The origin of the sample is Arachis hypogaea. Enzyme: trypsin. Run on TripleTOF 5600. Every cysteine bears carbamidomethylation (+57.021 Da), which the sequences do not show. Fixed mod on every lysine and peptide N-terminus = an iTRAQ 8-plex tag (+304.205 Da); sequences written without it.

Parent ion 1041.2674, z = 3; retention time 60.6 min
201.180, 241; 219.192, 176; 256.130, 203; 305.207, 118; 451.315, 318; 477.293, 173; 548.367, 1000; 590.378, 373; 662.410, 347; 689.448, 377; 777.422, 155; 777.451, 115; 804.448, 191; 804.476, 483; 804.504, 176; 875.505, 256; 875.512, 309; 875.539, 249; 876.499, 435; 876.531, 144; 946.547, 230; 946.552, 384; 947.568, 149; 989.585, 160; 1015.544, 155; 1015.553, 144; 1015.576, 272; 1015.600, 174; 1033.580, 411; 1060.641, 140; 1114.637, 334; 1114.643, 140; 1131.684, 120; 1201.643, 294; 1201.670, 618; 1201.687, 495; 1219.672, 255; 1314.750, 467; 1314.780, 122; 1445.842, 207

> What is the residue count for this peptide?
25 amino acid residues.

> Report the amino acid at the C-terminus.
Lysine, i.e. K.

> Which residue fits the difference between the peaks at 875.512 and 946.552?
A difference of 71.040 is observed; it matches alanine (A), residue mass 71.037.

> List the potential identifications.
TALVDAASVSLLLTTTEAAIVDNPK, probability 99%

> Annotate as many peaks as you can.
548.367 (y2), 1201.670 (b10-H2O), 804.476 (b5), 1314.750 (b11-H2O), 876.499 (y5), 1033.580 (b8), 946.552 (b7), 689.448 (b4), 590.378 (b3), 662.410 (y3), 451.315 (y1), 875.512 (b6), 1015.576 (b8-H2O), 1219.672 (b10), 1445.842 (b12), 477.293 (b2), 989.585 (y6), 1060.641 (y7), 1114.643 (b9-H2O), 1131.684 (y8), 777.451 (y4)

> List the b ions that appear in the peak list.
b2, b3, b4, b5, b6, b7, b8, b10 and b12.

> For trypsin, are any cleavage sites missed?
Missed sites: 0.

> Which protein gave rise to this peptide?
Chaperonin CPN60-like 2 (Ahy_B09g095227, A0A444XD96), residues 533 to 557; it is shared, with other genes numbering 1.